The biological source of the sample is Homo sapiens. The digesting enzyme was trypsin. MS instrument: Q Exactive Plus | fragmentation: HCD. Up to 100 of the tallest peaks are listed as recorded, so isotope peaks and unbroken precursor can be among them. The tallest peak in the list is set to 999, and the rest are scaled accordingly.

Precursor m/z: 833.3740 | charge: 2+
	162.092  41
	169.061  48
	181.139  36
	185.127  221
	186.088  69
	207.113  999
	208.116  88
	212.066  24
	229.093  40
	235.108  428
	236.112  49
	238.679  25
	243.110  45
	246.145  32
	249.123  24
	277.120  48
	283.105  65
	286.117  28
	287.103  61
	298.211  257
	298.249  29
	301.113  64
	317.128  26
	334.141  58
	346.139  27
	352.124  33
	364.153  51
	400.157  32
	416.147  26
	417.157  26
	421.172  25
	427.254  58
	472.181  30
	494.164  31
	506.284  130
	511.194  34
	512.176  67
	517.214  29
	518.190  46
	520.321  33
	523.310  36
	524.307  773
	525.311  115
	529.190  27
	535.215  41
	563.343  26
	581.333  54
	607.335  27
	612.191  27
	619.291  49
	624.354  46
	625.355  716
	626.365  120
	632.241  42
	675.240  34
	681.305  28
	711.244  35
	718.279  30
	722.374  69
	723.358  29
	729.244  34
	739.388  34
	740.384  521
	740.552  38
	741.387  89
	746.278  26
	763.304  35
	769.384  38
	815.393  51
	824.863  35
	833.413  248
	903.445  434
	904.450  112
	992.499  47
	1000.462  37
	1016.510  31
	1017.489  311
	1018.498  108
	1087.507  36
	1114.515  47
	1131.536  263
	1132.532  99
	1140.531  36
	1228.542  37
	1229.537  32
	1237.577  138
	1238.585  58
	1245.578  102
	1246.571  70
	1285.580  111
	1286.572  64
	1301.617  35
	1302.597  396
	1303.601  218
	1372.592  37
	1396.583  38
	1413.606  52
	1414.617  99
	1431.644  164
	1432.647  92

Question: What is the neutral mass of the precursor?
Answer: (m/z − 1.00728) × 2 = 1664.733 Da.

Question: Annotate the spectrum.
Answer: a(2) at 207.113, y(4) at 524.307, y(5) at 625.355, y(6) at 740.384, y(7) at 903.445, b(2) at 235.108, y(11) at 1302.597, y(8) at 1017.489, y(9) at 1131.536, y(2) at 298.211, y(1) at 185.127, y(11)+i at 1303.601, y(12) at 1431.644, y(5)+i at 626.365, y(4)+i at 525.311, y(7)+i at 904.450, y(11)-NH3 at 1285.580, y(8)+i at 1018.498, y(10) at 1245.578, y(12)-NH3 at 1414.617, y(9)+i at 1132.532, y(12)+i at 1432.647, y(6)+i at 741.387, a(2)+i at 208.116, y(10)+i at 1246.571, y(6)-H2O at 722.374, internal EGN-H2O at 283.105, y(11)-NH3+i at 1286.572, internal EGN at 301.113, internal FEG at 334.141, y(3) at 427.254, b(3) at 364.153, b(2)+i at 236.112, internal FE at 277.120, y(9)-NH3 at 1114.515, b(5)-NH3 at 518.190, b(5) at 535.215, internal NN at 229.093, y(10)-NH3 at 1228.542, y(8)-NH3 at 1000.462, parent-NH3(2+) at 824.863, b(7) at 763.304, internal GNNN at 400.157, y(10)-NH3+i at 1229.537, y(6)-NH3 at 723.358, internal GNN at 286.117, b(3)-H2O at 346.139, b(7)-NH3 at 746.278, b(4) at 421.172, internal FE-CO at 249.123

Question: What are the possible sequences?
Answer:
1. SFEGNNNYDTPELR(+10), 99%

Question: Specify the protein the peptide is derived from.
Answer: Neuropilin-1 (NRP1, O14786), residues 539 to 552.

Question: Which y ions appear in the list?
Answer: y1, y2, y3, y4, y5, y6, y7, y8, y9, y10, y11 and y12.